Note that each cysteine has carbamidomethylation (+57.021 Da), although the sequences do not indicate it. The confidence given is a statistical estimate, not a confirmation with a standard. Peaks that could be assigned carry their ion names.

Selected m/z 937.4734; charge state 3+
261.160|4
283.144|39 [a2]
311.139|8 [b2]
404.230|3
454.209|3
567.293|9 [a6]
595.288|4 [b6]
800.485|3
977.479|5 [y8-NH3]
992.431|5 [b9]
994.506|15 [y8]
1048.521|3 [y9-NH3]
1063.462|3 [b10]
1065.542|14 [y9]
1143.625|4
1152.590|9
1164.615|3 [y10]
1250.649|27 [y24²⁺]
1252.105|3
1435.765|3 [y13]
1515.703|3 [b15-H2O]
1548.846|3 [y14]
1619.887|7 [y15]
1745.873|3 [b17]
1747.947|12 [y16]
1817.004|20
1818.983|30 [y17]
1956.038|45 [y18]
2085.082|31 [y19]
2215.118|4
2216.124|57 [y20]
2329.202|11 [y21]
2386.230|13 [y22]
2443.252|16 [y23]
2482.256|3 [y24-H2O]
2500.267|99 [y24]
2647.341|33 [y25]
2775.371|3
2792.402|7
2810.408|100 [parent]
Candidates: {"YFGGGIMEHAQALASIVAPTTNSYRR": "near certain"}
Mods: none
Molecular formula: C124H192N36O37S
Calculated monoisotopic mass: 2809.3970 Da
Cleavages seen: 16 of 25
Measured neutral mass: 2809.398 Da

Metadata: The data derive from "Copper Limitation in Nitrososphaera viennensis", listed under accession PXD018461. The sample was sourced from Nitrososphaera viennensis EN76. Sample details: strain: EN76; material: cells; treatment: copper limitation (TETA chelator); time: 13 days; extract: TRIzol protein extract. Protease used: trypsin. The data come from Q Exactive Plus. Fragment peaks have been charge-reduced to 1+ wherever their charge could be determined.